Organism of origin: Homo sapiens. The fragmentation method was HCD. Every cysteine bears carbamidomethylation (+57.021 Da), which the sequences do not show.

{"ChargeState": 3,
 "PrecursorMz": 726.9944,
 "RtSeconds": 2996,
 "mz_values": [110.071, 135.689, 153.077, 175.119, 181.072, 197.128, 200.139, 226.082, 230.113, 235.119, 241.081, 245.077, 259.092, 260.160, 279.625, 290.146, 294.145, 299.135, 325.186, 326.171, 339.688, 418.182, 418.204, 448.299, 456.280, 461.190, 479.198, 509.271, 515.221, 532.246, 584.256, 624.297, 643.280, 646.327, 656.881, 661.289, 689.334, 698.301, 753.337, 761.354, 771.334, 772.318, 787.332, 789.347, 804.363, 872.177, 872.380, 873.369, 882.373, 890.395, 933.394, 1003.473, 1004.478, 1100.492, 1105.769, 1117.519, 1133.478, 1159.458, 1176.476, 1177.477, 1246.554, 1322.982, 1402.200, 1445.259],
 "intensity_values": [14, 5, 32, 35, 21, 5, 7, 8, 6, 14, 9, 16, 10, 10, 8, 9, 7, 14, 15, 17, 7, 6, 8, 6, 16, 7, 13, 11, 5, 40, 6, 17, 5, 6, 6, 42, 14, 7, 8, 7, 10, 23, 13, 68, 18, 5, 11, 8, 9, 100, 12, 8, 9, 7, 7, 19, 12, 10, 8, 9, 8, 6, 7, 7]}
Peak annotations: [(175.119, "y1"), (290.146, "y2"), (418.204, "y3"), (532.246, "y4"), (661.289, "y5"), (789.347, "y6"), (890.395, "y7"), (1003.473, "y8"), (1117.519, "y9"), (1246.554, "y10"), (181.072, "b1"), (479.198, "b4"), (689.334, "b6"), (804.363, "b7"), (515.221, "y4-NH3"), (643.280, "y5-H2O"), (771.334, "y6-H2O"), (772.318, "y6-NH3"), (872.380, "y7-H2O"), (873.369, "y7-NH3"), (1100.492, "y9-NH3"), (461.190, "b4-H2O"), (279.625, "b5-H2O^2"), (787.332, "b7-NH3"), (1159.458, "b10-NH3"), (153.077, "a1"), (230.113, "int TQ"), (241.081, "int EE-H2O"), (245.077, "int DE"), (259.092, "int EE"), (299.135, "int PNS"), (326.171, "int PLD"), (509.271, "int PNSPL"), (584.256, "int PLDEE"), (624.297, "int PNSPLD"), (698.301, "int PLDEEN"), (110.071, "Imm-H"), (1004.478, "y8 iso1")]
Interpretation: [+43.0058]-HPNSPLDEENLTQENQDR (firm)
Calculated monoisotopic mass: 2177.9574 Da
Error: +1.8 ppm
Intensity explained: 76%
Source protein: Alpha-1-antichymotrypsin (SERPINA3, P01011)
Protein's organism: Homo sapiens
Observed mass: 2177.961 Da